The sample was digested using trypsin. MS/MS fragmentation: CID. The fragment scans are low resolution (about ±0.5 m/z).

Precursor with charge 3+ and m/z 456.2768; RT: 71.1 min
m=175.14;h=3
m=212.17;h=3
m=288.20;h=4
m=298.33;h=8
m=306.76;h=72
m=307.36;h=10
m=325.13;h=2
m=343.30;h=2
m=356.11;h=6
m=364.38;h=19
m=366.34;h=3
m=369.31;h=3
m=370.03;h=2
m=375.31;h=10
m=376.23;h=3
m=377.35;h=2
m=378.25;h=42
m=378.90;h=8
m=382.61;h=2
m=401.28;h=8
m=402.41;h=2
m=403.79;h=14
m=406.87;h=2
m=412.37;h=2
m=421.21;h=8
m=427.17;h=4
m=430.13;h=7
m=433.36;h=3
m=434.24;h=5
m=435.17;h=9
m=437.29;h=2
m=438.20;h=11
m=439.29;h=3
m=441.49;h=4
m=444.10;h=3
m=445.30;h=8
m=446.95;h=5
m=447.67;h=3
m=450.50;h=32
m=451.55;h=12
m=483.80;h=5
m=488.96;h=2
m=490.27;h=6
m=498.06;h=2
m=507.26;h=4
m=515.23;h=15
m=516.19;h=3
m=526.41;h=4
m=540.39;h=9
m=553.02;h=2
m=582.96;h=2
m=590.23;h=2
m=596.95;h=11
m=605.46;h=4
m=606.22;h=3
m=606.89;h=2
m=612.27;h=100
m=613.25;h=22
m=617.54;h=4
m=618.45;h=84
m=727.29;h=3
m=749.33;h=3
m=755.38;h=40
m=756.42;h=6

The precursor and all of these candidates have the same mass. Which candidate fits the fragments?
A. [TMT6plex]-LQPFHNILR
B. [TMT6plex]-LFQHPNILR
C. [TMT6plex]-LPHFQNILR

Result: B, [TMT6plex]-LFQHPNILR. Number of matched b and y ions: 9 for A, 18 for B and 9 for C.

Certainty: confident, 99%
Fragment assignments: y1 175.14, y2 288.20, y3 401.28, y4 515.23, y5 612.27, y5++ 306.76, y6 749.33, y6++ 375.31, b2 490.27, b3 618.45, b4 755.38, b4++ 378.25, b6++ 483.80, b7++ 540.39, b8++ 596.95, precursor-H2O+++ 450.50, y3 13C 402.41, y4 13C 516.19, y5 13C 613.25, b4 13C 756.42